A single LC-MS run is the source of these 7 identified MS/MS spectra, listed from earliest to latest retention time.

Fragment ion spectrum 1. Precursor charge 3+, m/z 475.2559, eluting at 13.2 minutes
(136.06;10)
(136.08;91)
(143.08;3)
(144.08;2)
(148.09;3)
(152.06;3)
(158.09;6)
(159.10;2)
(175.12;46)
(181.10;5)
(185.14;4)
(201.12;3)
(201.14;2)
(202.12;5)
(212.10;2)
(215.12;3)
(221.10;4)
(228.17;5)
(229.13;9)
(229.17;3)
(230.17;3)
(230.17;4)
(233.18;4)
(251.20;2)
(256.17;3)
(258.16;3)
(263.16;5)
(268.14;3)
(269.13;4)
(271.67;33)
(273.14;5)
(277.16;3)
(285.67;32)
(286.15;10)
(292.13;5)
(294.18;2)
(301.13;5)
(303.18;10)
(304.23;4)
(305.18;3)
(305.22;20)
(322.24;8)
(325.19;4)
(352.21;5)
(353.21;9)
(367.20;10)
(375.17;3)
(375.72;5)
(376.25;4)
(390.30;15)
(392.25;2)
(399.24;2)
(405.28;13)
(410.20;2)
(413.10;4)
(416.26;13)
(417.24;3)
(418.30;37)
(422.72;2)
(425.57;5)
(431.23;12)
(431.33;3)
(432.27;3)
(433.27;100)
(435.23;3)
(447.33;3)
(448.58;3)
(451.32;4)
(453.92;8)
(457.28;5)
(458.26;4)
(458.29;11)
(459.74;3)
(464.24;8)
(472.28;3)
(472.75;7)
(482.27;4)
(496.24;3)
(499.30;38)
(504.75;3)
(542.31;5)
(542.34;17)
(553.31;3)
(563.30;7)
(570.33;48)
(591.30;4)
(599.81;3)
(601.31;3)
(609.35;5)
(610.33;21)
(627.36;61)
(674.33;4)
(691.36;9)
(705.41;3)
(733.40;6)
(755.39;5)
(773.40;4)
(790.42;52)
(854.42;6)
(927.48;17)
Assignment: (+304.21)-QHYQM(+15.99)IQR 99%
Fragment assignments:
175.12	y(1)
303.18	y(2)
416.26	y(3)
563.30	y(4)
691.36	y(5)
854.42	y(6)
496.24	y(7)²⁺
433.27	b(1)
570.33	b(2)
285.67	b(2)²⁺
733.40	b(3)
367.20	b(3)²⁺
431.23	b(4)²⁺
504.75	b(5)²⁺
158.09	y(1)-NH3
286.15	y(2)-NH3
399.24	y(3)-NH3
499.30	y(4)-CH4SO
627.36	y(5)-CH4SO
674.33	y(5)-NH3
790.42	y(6)-CH4SO
927.48	y(7)-CH4SO
464.24	y(7)-CH4SO²⁺
553.31	b(2)-NH3
277.16	b(2)-NH3²⁺
422.72	b(4)-NH3²⁺
405.28	a(1)
542.34	a(2)
705.41	a(3)
453.92	precursor-CH4SO³⁺
273.14	internal HY-CO
292.13	internal YQ
301.13	internal HY
136.08	immonium Y
305.22	intact tag

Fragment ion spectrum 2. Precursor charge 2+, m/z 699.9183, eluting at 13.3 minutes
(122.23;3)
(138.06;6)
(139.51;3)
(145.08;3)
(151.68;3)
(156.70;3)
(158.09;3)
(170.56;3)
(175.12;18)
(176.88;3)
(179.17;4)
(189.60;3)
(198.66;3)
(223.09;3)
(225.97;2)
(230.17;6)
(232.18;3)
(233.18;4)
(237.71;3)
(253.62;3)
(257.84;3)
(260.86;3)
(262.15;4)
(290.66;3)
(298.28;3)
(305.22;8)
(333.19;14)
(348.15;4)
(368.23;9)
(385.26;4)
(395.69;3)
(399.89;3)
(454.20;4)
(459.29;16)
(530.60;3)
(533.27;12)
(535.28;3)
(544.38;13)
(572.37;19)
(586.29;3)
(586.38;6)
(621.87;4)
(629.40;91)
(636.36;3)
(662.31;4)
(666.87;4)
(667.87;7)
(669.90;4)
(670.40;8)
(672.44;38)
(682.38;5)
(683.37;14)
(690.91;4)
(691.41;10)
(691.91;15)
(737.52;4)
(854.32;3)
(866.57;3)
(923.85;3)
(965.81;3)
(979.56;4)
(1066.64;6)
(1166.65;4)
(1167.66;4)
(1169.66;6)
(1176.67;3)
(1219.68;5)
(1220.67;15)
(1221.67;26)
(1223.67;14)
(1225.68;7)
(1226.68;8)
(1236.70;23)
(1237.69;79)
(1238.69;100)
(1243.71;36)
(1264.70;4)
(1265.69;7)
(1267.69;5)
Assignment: (+304.21)-K(+304.21)EAEASR 90%
Fragment assignments:
175.12	y(1)
262.15	y(2)
333.19	y(3)
533.27	y(5)
662.31	y(6)
737.52	b(1)
866.57	b(2)
1066.64	b(4)
158.09	y(1)-NH3
690.91	precursor-H2O²⁺
691.41	precursor-NH3²⁺
305.22	intact tag
691.91	precursor-NH3²⁺ iso1

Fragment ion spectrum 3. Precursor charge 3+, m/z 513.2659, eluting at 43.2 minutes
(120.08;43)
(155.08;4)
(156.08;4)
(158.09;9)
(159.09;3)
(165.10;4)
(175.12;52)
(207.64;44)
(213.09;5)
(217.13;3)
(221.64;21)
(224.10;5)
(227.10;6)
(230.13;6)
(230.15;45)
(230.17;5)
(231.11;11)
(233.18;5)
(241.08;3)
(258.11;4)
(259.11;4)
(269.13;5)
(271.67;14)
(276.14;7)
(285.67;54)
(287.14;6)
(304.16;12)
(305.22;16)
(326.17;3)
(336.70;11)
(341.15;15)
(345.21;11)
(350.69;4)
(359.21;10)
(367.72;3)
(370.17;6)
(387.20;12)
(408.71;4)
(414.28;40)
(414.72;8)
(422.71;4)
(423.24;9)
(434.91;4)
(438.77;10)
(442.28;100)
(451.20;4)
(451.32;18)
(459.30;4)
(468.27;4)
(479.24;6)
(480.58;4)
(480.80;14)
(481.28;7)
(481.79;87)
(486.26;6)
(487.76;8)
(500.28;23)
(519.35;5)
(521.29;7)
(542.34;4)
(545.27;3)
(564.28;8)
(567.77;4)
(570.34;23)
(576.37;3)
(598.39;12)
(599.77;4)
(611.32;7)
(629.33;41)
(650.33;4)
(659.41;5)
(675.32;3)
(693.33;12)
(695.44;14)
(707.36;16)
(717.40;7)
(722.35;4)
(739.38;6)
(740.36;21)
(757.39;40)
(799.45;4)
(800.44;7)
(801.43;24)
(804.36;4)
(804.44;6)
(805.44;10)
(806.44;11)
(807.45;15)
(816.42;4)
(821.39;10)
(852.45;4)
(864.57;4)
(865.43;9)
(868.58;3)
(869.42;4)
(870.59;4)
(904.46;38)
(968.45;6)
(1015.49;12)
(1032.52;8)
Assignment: (+304.21)-HQFQELM(+15.99)ER 99%
Fragment assignments:
175.12	y(1)
304.16	y(2)
451.20	y(3)
564.28	y(4)
693.33	y(5)
821.39	y(6)
968.45	y(7)
442.28	b(1)
221.64	b(1)²⁺
570.34	b(2)
285.67	b(2)²⁺
717.40	b(3)
359.21	b(3)²⁺
423.24	b(4)²⁺
487.76	b(5)²⁺
158.09	y(1)-NH3
287.14	y(2)-NH3
387.20	y(3)-CH4SO
500.28	y(4)-CH4SO
629.33	y(5)-CH4SO
675.32	y(5)-H2O
757.39	y(6)-CH4SO
804.36	y(6)-NH3
904.46	y(7)-CH4SO
1032.52	y(8)-CH4SO
350.69	b(3)-NH3²⁺
414.72	b(4)-NH3²⁺
479.24	b(5)-NH3²⁺
414.28	a(1)
542.34	a(2)
120.08	immonium F
305.22	intact tag

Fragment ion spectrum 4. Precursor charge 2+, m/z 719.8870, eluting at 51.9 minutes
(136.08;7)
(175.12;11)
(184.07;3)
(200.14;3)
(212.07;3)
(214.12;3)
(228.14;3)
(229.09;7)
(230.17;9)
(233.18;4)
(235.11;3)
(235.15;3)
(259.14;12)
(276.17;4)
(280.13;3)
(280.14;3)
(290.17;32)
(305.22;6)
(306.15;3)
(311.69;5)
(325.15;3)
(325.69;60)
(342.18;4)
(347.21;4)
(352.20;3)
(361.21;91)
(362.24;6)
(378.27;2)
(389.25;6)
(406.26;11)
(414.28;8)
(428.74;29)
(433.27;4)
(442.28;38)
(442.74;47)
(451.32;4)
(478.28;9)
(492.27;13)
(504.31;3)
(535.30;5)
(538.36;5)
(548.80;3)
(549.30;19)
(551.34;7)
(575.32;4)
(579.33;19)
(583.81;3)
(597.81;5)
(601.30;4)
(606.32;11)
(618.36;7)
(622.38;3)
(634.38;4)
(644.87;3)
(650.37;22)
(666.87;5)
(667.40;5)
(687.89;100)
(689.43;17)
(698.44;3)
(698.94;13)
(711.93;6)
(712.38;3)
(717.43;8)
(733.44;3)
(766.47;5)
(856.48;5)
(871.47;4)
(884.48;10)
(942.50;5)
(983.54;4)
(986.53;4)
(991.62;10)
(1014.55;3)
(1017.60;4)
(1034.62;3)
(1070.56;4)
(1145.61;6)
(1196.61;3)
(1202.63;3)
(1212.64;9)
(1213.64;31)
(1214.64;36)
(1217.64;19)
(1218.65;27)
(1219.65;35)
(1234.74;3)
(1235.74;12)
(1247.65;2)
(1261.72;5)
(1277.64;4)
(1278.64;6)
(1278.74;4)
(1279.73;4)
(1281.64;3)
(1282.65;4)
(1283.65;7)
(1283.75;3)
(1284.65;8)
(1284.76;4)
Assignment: (+304.21)-GAAGGVM(+15.99)GELTR 90%
Fragment assignments:
175.12	y(1)
389.25	y(3)
575.32	y(5)
362.24	b(1)
433.27	b(2)
504.31	b(3)
618.36	b(5)
717.43	b(6)
259.14	y(2)-NH3
871.47	y(9)-CH4SO
942.50	y(10)-CH4SO
986.53	b(9)-CH4SO
1145.61	b(10)-H2O
689.43	a(6)
687.89	precursor-CH4SO²⁺
305.22	intact tag

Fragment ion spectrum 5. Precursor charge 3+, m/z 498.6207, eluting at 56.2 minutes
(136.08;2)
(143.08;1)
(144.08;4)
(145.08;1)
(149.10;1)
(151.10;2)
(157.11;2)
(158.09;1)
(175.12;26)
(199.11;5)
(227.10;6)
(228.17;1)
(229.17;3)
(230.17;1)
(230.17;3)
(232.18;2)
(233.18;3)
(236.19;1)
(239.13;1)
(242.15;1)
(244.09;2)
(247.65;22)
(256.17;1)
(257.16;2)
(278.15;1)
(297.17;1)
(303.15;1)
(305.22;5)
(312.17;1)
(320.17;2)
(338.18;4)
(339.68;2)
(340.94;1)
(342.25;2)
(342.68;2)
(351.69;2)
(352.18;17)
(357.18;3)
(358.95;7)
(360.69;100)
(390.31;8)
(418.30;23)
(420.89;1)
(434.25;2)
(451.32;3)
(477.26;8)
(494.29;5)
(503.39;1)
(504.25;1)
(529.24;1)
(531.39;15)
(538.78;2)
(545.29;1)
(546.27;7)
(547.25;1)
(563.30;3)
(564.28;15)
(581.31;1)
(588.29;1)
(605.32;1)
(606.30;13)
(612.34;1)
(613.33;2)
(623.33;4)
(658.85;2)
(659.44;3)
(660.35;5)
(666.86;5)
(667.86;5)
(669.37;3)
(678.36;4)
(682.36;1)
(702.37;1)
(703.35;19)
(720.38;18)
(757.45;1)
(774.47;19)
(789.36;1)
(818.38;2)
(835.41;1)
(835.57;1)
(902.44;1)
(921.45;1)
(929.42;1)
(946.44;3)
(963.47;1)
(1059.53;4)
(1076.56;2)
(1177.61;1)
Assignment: (+304.21)-IIQDPEYRR 99%
Fragment assignments:
175.12	y(1)
494.29	y(3)
247.65	y(3)²⁺
623.33	y(4)
312.17	y(4)²⁺
720.38	y(5)
360.69	y(5)²⁺
835.41	y(6)
963.47	y(7)
1076.56	y(8)
538.78	y(8)²⁺
418.30	b(1)
531.39	b(2)
659.44	b(3)
774.47	b(4)
157.11	y(1)-H2O
158.09	y(1)-NH3
477.26	y(3)-NH3
239.13	y(3)-NH3²⁺
605.32	y(4)-H2O
606.30	y(4)-NH3
702.37	y(5)-H2O
703.35	y(5)-NH3
351.69	y(5)-H2O²⁺
352.18	y(5)-NH3²⁺
818.38	y(6)-NH3
946.44	y(7)-NH3
1059.53	y(8)-NH3
757.45	b(4)-NH3
390.31	a(1)
503.39	a(2)
199.11	internal PE-CO
227.10	internal PE
242.15	internal IQ
244.09	internal QD
320.17	internal YR
357.18	internal IQD
546.27	internal PEYR
136.08	immonium Y
305.22	intact tag

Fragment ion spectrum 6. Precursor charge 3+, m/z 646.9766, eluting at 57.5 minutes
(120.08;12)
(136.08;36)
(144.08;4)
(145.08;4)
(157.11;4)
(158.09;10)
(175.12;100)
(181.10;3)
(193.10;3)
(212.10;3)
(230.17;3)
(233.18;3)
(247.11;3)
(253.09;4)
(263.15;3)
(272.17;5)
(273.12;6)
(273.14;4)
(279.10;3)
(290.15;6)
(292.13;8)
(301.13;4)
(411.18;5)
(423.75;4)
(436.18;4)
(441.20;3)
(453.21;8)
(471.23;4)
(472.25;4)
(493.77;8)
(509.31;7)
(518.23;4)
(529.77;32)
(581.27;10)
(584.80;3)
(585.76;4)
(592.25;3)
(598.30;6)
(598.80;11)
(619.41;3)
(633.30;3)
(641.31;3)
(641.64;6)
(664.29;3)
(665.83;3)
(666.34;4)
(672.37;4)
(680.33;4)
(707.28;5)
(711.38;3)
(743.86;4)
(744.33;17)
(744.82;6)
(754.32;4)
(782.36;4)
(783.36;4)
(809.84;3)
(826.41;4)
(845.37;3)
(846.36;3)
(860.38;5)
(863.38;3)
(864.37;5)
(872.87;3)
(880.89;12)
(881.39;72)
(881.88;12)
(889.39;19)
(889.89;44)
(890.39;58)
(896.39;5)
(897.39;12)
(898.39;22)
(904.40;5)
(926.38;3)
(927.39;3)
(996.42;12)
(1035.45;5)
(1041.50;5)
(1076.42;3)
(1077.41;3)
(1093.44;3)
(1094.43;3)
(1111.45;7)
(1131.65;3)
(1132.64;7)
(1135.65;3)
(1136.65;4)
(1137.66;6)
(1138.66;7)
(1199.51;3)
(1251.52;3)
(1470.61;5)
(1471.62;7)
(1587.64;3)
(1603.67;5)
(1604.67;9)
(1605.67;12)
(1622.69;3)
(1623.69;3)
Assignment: (+304.21)-FGYRDDHYQYDR 99%
Fragment assignments:
175.12	y(1)
290.15	y(2)
453.21	y(3)
581.27	y(4)
744.33	y(5)
881.39	y(6)
441.20	y(6)²⁺
996.42	y(7)
1111.45	y(8)
509.31	b(2)
672.37	b(3)
472.25	b(5)²⁺
529.77	b(6)²⁺
598.30	b(7)²⁺
743.86	b(9)²⁺
157.11	y(1)-H2O
158.09	y(1)-NH3
273.12	y(2)-NH3
436.18	y(3)-NH3
863.38	y(6)-H2O
864.37	y(6)-NH3
1093.44	y(8)-H2O
1470.61	y(11)-NH3
1041.50	b(6)-NH3
641.31	precursor-NH3³⁺
253.09	internal DH
273.14	internal HY-CO
279.10	internal YD
292.13	internal YQ
301.13	internal HY
592.25	internal HYQY
120.08	immonium F
136.08	immonium Y
641.64	precursor-NH3³⁺ iso1
1094.43	y(8)-H2O iso1
1471.62	y(11)-NH3 iso1

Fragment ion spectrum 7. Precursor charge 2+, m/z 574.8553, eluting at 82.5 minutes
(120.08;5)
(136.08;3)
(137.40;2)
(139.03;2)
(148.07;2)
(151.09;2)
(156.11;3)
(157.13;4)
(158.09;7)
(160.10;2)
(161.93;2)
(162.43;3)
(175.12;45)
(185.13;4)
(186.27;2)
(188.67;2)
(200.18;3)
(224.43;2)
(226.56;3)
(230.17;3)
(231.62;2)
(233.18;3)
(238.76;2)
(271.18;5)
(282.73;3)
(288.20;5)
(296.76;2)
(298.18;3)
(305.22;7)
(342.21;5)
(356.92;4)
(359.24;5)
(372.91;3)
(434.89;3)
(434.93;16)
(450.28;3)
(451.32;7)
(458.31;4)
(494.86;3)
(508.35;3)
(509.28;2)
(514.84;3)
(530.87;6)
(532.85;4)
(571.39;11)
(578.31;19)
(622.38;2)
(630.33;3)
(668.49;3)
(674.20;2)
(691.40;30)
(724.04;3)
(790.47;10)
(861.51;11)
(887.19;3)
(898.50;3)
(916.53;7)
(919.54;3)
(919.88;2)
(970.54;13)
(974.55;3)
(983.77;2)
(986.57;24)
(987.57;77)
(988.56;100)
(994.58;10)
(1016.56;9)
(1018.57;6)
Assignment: (+304.21)-GSELVALR 98%
Fragment assignments:
175.12	y(1)
288.20	y(2)
359.24	y(3)
458.31	y(4)
571.39	y(5)
578.31	b(3)
691.40	b(4)
790.47	b(5)
861.51	b(6)
158.09	y(1)-NH3
271.18	y(2)-NH3
342.21	y(3)-NH3
305.22	intact tag

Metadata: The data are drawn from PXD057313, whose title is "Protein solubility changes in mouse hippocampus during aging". Sample organism: Mus musculus. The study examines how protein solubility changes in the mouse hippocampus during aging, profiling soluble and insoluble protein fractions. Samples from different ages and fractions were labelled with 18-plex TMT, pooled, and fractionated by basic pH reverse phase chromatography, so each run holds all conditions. Sample details: run type: fraction series; material: hippocampus; fraction: 40. Proteins were cut into peptides with trypsin. Measured on Orbitrap Exploris 480 (HCD).